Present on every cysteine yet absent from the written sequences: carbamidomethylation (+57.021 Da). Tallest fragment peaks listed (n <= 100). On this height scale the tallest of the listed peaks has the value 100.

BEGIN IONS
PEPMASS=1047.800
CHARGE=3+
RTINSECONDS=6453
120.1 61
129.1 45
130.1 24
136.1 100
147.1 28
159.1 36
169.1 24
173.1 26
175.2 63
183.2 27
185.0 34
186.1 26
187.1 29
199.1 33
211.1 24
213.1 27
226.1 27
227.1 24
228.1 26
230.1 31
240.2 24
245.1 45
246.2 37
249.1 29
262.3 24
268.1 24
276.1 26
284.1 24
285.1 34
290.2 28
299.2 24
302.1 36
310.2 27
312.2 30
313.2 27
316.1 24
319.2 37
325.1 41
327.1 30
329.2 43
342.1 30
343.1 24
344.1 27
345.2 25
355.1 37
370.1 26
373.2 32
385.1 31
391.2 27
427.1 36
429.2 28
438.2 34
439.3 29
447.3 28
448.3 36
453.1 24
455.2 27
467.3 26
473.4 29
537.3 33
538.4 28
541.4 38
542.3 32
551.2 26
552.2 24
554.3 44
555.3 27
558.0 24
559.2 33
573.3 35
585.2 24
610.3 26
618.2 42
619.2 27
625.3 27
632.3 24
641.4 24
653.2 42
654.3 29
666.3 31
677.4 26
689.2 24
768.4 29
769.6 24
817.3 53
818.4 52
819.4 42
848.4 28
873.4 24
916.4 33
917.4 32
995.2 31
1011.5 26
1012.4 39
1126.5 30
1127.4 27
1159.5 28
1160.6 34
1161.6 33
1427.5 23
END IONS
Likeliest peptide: NDALHDPMVNSSYCETFGWVSQENLAR selected as M+1 (75%) / NDALHDPMVNSSYCETFGWVSQ[Deamidated]ENLAR (10%)
Deamidation and a 13C precursor both add about 1 Da.
Ions assigned, taking the likeliest candidate: 175.2 is y1 +R, 473.4 is y4 +NLA, 817.3 is y7 +SQE, 916.4 is y8 +V, 1159.5 is y10 +GW, 230.1 is b2 +ND, 551.2 is b5 +ALH, 276.1 is b5^2, 666.3 is b6 +D, 554.3 is b10^2, 641.4 is b12^2 +SS, 228.1 is y2-18, 455.2 is y4-18, 585.2 is y5-17, 213.1 is b2-17, 284.1 is b3-17, 120.1 is imm. F, 136.1 is imm. Y, 159.1 is imm. W

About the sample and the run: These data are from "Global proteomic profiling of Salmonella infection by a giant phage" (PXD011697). The material is from Salmonella phage SPN3US. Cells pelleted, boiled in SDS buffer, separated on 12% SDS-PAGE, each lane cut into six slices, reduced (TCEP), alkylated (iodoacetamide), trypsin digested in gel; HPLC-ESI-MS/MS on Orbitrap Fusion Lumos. Sample details: material: cells; medium: M9CA medium with glucose. The sample was digested using trypsin. Instrument for these spectra: Orbitrap Fusion Lumos. The fragment scans are low resolution (about ±0.5 m/z).